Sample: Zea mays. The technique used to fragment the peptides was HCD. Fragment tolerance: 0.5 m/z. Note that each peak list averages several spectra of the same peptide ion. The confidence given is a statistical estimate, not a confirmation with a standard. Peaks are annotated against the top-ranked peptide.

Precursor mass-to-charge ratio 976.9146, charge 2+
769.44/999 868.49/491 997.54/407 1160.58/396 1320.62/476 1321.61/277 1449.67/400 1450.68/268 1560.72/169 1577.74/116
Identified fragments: 769.44 y7; 868.49 y8; 1320.62 y11; 997.54 y9; 1449.67 y12; 1160.58 y10; 1321.61 y11 M+1; 1450.68 y12 M+1; 1560.72 y13-NH3; 1577.74 y13
Interpretation: EFVQEC[+57.0215]YEVSADYEGK [90%]
PTMs: carbamidomethylation on C6
Elemental formula: C85H121N19O32S
Calculated monoisotopic mass: 1951.8146 Da
Explained intensity: 100%
Source protein: Phosphoenolpyruvate carboxylase 1 (PEP1, P04711)
Organism: Zea mays
Order not fixed by the main ion series: E1-V3, S10-K16